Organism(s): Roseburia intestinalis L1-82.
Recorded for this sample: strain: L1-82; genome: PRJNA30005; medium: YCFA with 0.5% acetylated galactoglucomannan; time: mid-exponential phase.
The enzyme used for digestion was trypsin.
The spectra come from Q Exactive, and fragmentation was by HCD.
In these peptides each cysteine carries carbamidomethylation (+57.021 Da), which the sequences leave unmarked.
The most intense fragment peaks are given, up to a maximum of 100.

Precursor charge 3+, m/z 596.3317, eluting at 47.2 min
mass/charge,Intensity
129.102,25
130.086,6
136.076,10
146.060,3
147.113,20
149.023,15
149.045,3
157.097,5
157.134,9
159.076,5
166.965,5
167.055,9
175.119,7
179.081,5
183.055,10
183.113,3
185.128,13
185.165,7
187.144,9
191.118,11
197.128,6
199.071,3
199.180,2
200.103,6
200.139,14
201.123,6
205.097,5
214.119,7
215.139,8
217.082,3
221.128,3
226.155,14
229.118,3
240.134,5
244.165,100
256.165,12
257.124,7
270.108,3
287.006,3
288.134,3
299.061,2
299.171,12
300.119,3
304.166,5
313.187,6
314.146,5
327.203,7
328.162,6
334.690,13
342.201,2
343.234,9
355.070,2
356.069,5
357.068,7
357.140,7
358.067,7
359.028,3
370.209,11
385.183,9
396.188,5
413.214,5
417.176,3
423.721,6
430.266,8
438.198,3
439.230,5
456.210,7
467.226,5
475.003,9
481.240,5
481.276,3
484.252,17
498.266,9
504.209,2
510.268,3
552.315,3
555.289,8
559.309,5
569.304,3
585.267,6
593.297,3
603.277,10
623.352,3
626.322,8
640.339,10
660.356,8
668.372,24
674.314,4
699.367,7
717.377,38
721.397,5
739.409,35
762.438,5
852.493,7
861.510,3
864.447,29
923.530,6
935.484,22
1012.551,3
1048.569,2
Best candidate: VGGAQAIAALAFGTESVPK, probability 0.99
Modified residues: none; Calculated monoisotopic mass: 1785.9625 Da; Intensity explained: 60%; Bond coverage: 15 of 18; From protein: Histidinol dehydrogenase (hisD, C7G7R8); Position in protein: 187-205; Taxon: Roseburia intestinalis; Precursor neutral mass: 1785.973 Da
Fragment matches: 129.102: a2, 130.086: y1-17, 147.113: y1, 157.097: b2, 157.134: internal AI-28, 159.076: internal GT, 185.128: internal AI, 197.128: internal VP, 199.071: internal ES-18, 200.103: internal AQ, 205.097: internal FG, 214.119: b3, 217.082: internal ES, 226.155: y2-18, 244.165: y2, 256.165: internal AIA, 257.124: internal GAQ, 313.187: internal QAI, 314.146: internal GGAQ, 327.203: internal AIAA, 328.162: internal GAQA, 343.234: y3, 396.188: b5-17, 413.214: b5, 423.721: y8-18(2+), 430.266: y4, 467.226: b6-17, 484.252: b6, 559.309: y5, 660.356: y6, 668.372: b8, 699.367: y7-18, 717.377: y7, 721.397: b9-18, 739.409: b9, 852.493: b10, 864.447: y8, 923.530: b11, 935.484: y9, 1048.569: y10